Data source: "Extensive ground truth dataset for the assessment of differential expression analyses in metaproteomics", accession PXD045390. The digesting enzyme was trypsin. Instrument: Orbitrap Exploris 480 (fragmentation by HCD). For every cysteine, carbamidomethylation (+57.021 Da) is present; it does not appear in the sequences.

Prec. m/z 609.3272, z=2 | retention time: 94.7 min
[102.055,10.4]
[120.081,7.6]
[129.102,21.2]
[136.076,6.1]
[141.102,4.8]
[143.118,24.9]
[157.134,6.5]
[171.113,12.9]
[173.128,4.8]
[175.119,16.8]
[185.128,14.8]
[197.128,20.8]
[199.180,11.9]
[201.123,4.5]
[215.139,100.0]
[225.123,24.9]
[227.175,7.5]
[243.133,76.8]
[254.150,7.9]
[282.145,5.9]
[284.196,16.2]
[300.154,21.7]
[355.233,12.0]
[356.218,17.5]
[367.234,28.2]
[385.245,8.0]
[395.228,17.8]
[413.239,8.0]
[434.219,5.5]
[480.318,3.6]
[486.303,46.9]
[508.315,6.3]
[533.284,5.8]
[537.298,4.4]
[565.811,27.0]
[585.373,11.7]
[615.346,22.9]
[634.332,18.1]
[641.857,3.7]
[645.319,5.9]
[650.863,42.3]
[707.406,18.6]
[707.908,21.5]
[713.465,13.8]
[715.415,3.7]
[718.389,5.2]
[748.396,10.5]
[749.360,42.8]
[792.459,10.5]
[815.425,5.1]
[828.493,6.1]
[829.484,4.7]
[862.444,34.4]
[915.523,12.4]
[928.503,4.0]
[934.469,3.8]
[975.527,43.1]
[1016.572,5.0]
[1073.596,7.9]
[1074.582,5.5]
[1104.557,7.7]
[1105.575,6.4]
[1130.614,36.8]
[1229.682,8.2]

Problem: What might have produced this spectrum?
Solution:
1. IELLDTVQMR	90%

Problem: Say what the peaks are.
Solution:
y1: 175.119
y3: 434.219
y4: 533.284
y5: 634.332
y6: 749.360
y7: 862.444
y8: 975.527
b2: 243.133
b3: 356.218
b2-H2O: 225.123
a2: 215.139
immonium E: 102.055
Likely interfering peptide: ELGLIAVGGTSDKVPTLR, 3+, precursor 609.35. Ions: b3 300.154, b4 413.239, y4 486.303, y5 585.373, y6 713.465, y7 828.493, y8 915.523, y9 1016.572, y10 1073.596, y11 1130.614, y12 1229.682